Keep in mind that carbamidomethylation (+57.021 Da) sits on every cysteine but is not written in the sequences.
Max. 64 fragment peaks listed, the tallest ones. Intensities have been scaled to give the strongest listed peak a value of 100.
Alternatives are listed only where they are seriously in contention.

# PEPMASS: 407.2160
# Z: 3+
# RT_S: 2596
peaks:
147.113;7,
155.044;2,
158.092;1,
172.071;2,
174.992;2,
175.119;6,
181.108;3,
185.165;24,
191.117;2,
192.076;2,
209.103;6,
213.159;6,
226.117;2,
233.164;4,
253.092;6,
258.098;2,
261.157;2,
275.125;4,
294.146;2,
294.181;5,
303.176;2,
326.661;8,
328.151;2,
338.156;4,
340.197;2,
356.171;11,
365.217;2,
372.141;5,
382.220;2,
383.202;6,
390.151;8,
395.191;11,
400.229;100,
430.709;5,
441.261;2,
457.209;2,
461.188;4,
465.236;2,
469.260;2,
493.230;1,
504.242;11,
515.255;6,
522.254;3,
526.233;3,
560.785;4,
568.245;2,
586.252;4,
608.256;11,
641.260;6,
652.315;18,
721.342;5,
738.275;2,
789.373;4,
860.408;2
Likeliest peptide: VLFAHHDPGAR - 0.99
Elemental formula: C55H82N18O14
Calculated mass: 1218.6258 Da
Precursor error: +0.3 ppm
Share of listed intensity explained: 76%
Bonds covered: 9 of 10
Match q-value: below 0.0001
Residues whose order the peaks leave open: G9-A10
Marked peaks:
* 175.12 = y1
* 303.18 = y3
* 400.23 = y4
* 515.26 = y5
* 652.32 = y6
* 326.66 = y6++
* 789.37 = y7
* 395.19 = y7++
* 860.41 = y8
* 430.71 = y8++
* 504.24 = y9++
* 560.79 = y10++
* 213.16 = b2
* 158.09 = y1-NH3
* 382.22 = y4-H2O
* 383.20 = y4-NH3
* 185.17 = a2
* 181.11 = int. AH-CO
* 209.10 = int. AH
* 226.12 = int. PGA
* 233.16 = int. LF-CO
* 253.09 = int. HD
* 261.16 = int. LF
* 275.13 = int. HH
* 356.17 = int. FAH
* 390.15 = int. HHD
* 461.19 = int. AHHD
* 493.23 = int. FAHH

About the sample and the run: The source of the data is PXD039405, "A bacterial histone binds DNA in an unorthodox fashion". Conditions of this sample: organism: Bdellovibrio bacteriovorus; material: cells; extract: whole cell extract; method: Q Exactive, HCD, 120 min gradient. The sample was digested using trypsin. Fragmentation mode: HCD.